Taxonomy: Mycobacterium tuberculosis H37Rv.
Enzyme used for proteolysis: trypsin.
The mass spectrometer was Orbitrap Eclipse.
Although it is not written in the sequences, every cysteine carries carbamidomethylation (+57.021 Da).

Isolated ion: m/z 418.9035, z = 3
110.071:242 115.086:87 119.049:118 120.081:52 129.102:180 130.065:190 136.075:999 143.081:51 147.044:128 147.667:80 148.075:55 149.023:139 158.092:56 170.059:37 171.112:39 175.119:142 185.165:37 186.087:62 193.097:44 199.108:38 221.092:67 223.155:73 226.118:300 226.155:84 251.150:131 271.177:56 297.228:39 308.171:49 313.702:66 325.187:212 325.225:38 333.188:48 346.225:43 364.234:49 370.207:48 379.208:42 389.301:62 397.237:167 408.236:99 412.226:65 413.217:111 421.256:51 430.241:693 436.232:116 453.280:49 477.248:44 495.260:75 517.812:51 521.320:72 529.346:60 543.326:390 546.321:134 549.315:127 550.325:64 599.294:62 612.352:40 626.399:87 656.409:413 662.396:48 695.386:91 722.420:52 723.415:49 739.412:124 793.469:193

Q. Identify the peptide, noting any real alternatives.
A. YGAGLHLIPTGR [0.99]

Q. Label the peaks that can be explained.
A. 175.119 y1 +R; 333.188 y3 +TG; 430.241 y4 +P; 543.326 y5 +I; 656.409 y6 +L; 793.469 y7 +H; 397.237 y7 2+; 517.812 y10 2+ +AGL; 546.321 y11 2+ +G; 221.092 b2 +YG; 599.294 b6; 158.092 y1-NH3; 413.217 y4-NH3; 193.097 a2; 171.112 internal GL; 186.087 internal GAG; 199.108 internal PT; 223.155 internal LH-CO; 251.150 internal LH; 308.171 internal GLH; 364.234 internal LHL; 379.208 internal AGLH; 421.256 internal GLHL; 110.071 imm(H); 136.075 imm(Y)

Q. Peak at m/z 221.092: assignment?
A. m/z 221.092 = b2; the first 2 residues (YG), charge 1+.

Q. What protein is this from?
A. Antitoxin VapB27 (vapB27, O07779), residues 34 to 45.